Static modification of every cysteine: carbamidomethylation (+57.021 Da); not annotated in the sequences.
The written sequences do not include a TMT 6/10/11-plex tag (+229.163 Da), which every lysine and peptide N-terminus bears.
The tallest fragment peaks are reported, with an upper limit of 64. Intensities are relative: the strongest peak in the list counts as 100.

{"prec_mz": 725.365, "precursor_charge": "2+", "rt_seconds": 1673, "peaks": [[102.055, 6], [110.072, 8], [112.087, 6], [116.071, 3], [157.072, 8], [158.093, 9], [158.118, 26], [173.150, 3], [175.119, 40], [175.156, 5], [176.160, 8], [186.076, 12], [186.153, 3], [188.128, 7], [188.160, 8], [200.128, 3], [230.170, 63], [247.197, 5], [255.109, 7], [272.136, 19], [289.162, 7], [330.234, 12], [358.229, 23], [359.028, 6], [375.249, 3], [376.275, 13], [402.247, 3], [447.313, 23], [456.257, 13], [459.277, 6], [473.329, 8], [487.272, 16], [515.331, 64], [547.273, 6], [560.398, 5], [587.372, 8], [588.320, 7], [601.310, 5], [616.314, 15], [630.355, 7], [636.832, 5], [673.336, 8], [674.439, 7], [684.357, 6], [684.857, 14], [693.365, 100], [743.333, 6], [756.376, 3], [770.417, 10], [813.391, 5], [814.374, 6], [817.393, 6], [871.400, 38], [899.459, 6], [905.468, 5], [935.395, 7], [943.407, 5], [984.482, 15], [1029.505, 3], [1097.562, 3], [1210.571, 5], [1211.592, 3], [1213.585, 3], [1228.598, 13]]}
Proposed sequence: QEEGM[+15.9949]DLINR [0.99]
Mods: oxidation on M5 | Molecular formula: C56[13C]4H101N16[15N]O22S | Intensity explained: 64% | Backbone bonds with an ion: 9 of 9 | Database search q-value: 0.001 | Source protein: P2R1A-PPP2R2A-interacting phosphatase regulator 1 (Pabir1, Q9DB52) | Taxon: Mus musculus | Neutral mass: 1448.715 Da | Residues the ladder does not order: none
Peak identities:
- p-CH4SO^2, 693.365
- y4, 515.331
- intact tag, 230.170
- y1, 175.119
- b6-CH4SO, 871.400
- b1, 358.229
- y2-NH3, 272.136
- b2, 487.272
- b7-CH4SO, 984.482
- b3, 616.314
- a1, 330.234
- y7-CH4SO, 770.417
- y1-NH3, 158.093
- b4, 673.336
- y5, 630.355
- y2, 289.162
- a3, 588.320
- b6, 935.395
- y8-CH4SO, 899.459
- y7-NH3, 817.393
- imm(E), 102.055
- a2, 459.277
- imm(R-NH3), 112.087
- b5-CH4SO, 756.376
- y3, 402.247
- b8-CH4SO, 1097.562

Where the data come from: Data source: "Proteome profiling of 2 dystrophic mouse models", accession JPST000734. The analysed material came from Mus musculus. The digest was prepared with trypsin. Recorded with HCD fragmentation (instrument: Q Exactive).